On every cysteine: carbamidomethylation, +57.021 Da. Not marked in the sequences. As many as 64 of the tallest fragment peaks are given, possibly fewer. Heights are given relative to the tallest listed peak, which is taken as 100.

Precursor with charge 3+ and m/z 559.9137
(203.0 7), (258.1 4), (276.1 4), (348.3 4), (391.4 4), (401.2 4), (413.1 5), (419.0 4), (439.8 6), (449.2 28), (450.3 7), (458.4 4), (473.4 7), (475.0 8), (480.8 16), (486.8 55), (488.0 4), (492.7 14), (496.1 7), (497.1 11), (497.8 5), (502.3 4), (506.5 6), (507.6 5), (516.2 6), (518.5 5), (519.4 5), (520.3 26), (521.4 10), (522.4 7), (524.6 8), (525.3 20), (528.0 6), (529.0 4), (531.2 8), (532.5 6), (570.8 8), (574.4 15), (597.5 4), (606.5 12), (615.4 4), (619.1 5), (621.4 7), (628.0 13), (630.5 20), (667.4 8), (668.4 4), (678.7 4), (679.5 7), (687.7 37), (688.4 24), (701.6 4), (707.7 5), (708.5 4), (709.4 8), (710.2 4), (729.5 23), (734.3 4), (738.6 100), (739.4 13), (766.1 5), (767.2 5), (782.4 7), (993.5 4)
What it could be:
1) SDTN[+0.9840]GKYEDFATSNK, probability 98%
Molecular formula: C70H104N18O30 | Calculated mass: 1676.7166 Da | Precursor error: +1.6 ppm | Explained intensity: 56% | Backbone bonds with an ion: 9 of 14 | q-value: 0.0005 | Precursor neutral mass: 1676.719 Da | Stretches of unproven order: S1-D2, G5-E8, N14-K15
Marked peaks: 348.3 is y3 +SNK, 449.2 is y4 +T, 520.3 is y5 +A, 667.4 is y6 +F, 782.4 is y7 +D, 630.5 is y11++, 687.7 is y12++ +N[+0.9840], 738.6 is y13++ +T, 492.7 is y13+++, 203.0 is b2 +SD, 419.0 is b4 +TN[+0.9840], 615.4 is b11++, 709.4 is b13++ +TS, 502.3 is y5-H2O, 729.5 is y13-H2O++, 486.8 is y13-H2O+++, 606.5 is b11-H2O++, 276.1 is a3, 450.3 is y4 isotope, 521.4 is y5 isotope, 668.4 is y6 isotope

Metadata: Digestion: trypsin. Instrument: LTQ Orbitrap Velos, CID. The fragment scans are low resolution (about ±0.5 m/z).